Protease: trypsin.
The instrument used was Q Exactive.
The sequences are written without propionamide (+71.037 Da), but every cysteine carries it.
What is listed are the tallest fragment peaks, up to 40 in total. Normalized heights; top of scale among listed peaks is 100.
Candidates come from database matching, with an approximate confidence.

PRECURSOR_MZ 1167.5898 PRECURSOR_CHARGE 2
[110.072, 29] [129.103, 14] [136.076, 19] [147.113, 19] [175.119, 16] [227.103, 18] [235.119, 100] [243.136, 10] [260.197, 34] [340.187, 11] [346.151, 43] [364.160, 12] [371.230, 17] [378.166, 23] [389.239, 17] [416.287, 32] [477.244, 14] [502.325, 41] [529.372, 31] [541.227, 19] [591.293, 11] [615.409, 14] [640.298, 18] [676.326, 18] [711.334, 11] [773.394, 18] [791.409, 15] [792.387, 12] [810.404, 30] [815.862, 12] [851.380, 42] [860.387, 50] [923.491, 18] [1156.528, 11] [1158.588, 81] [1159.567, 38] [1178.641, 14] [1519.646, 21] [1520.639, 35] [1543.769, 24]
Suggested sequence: HPEINTVSYDSYQNAILELK
Probability: 99%
Next best: none close
Modified residues: none
Calculated monoisotopic mass: 2333.1539 Da
Precursor mass error: +4.8 ppm
Share of listed intensity explained: 68%
Backbone bonds with an ion: 11 of 19
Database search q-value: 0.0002
Residues whose order the peaks leave open: H1-P2, T6-V7, S8-D10, S11-A15
Annotated peaks:
[110.072, 29](imm(H)) [129.103, 14](y1-H2O) [136.076, 19](imm(Y)) [147.113, 19](y1) [175.119, 16](none) [227.103, 18](int. PE) [235.119, 100](b2) [243.136, 10](int. EI) [260.197, 34](y2) [340.187, 11](int. PEI) [346.151, 43](b3-H2O) [364.160, 12](b3) [371.230, 17](y3-H2O) [378.166, 23](none) [389.239, 17](y3) [416.287, 32](none) [477.244, 14](b4) [502.325, 41](y4) [529.372, 31](none) [541.227, 19](none) [591.293, 11](b5) [615.409, 14](y5) [640.298, 18](none) [676.326, 18](none) [711.334, 11](none) [773.394, 18](b7-H2O) [791.409, 15](b7) [792.387, 12](none) [810.404, 30](none) [815.862, 12](b14-H2O(2+)) [851.380, 42](b15-H2O(2+)) [860.387, 50](b15(2+)) [923.491, 18](none) [1156.528, 11](b10) [1158.588, 81](precursor-H2O(2+)) [1159.567, 38](none) [1178.641, 14](y10) [1519.646, 21](none) [1520.639, 35](none) [1543.769, 24](y13)